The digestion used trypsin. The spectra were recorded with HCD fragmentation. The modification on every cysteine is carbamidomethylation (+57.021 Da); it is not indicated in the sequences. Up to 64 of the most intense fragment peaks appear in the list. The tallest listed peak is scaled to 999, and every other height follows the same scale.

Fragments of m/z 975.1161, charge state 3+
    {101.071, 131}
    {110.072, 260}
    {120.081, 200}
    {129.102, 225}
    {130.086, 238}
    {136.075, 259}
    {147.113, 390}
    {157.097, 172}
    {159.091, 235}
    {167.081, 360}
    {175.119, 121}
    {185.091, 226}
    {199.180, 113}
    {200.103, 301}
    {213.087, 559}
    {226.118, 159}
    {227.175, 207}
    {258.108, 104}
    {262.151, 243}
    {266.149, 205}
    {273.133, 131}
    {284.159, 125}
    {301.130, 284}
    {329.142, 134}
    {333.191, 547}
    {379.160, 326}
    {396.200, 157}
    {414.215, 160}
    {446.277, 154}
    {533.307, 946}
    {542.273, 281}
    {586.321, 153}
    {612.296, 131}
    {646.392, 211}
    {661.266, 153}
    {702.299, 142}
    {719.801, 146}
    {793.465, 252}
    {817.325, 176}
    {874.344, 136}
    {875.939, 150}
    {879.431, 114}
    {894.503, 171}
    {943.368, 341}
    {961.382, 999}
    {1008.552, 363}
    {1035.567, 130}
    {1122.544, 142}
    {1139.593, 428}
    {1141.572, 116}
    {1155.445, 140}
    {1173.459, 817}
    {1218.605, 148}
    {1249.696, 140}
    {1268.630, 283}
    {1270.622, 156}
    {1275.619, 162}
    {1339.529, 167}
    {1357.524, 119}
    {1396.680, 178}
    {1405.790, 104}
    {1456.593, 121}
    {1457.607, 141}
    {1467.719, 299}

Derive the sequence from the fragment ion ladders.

From precursor m/z 975.1161 and charge 3+, the neutral mass comes to 2922.326 Da.

y series (read from the C-terminus; start 19.018, water plus a proton):
y1 147.113: +128.095 = K
y2 333.191: +186.078 = W
y3 446.277: +113.086 = L/I
y4 533.307: +87.030 = S
y5 646.392: +113.085 = L/I
y6 793.465: +147.073 = F
y7 894.503: +101.038 = T
y8 1008.552: +114.049 = N
y9 1139.593: +131.041 = M
y10 1268.630: +129.037 = E
y11 1396.680: +128.050 = Q
y12 1467.719: +71.039 = A
Gap between the last y ion and the whole peptide (MH+): 1455.61 = a gap, not read here

b ions in order from the N-terminus, measured from a proton (1.007):
b2 301.130: +300.123 = a mass that would fit H + Y, or N + W
b3 414.215: +113.085 = L/I
b4 542.273: +128.058 = Q
b5 702.299: +160.026 = C(+57.02)
b6 817.325: +115.026 = D
b7 874.344: +57.019 = G
b8 961.382: +87.038 = S
b10 1173.459: +212.077 = a mass that would fit D + P
b12 1357.524: +184.065 = a mass that would fit P + S
b13 1456.593: +99.069 = V

These steps get as far as [300.123]LQCDGS[212.077][184.065]VAQEMNTFLSLWK, leaving the gaps open. Mass does not tell L from I, so L stands for either.

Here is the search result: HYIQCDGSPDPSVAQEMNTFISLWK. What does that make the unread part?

HY accounts for the 300.123 gap (calc. 300.122).
PD accounts for the 212.077 gap (calc. 212.080).
PS accounts for the 184.065 gap (calc. 184.085).
Total: 2922.332 Da calculated, 2922.326 Da from the precursor.

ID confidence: 0.99
Labelled peaks: 147.113 -> y1; 333.191 -> y2; 446.277 -> y3; 533.307 -> y4; 646.392 -> y5; 793.465 -> y6; 894.503 -> y7; 1008.552 -> y8; 1139.593 -> y9; 1268.630 -> y10; 1396.680 -> y11; 1467.719 -> y12; 875.939 -> y15^2+; 301.130 -> b2; 414.215 -> b3; 542.273 -> b4; 702.299 -> b5; 817.325 -> b6; 874.344 -> b7; 961.382 -> b8; 1173.459 -> b10; 1357.524 -> b12; 1456.593 -> b13; 129.102 -> y1-H2O; 130.086 -> y1-NH3; 1122.544 -> y9-NH3; 396.200 -> b3-H2O; 943.368 -> b8-H2O; 1155.445 -> b10-H2O; 1339.529 -> b12-H2O; 719.801 -> b13-H2O^2+; 273.133 -> a2; 157.097 -> int. SP-CO; 167.081 -> int. SP-H2O; 185.091 -> int. SP; 200.103 -> int. AQ; 213.087 -> int. PD; 258.108 -> int. QE; 266.149 -> int. PSV-H2O; 284.159 -> int. PSV; 329.142 -> int. AQE; 612.296 -> int. PSVAQE; 101.071 -> imm(Q); 110.072 -> imm(H); 120.081 -> imm(F); 136.075 -> imm(Y); 159.091 -> imm(W); 1457.607 -> b13 iso1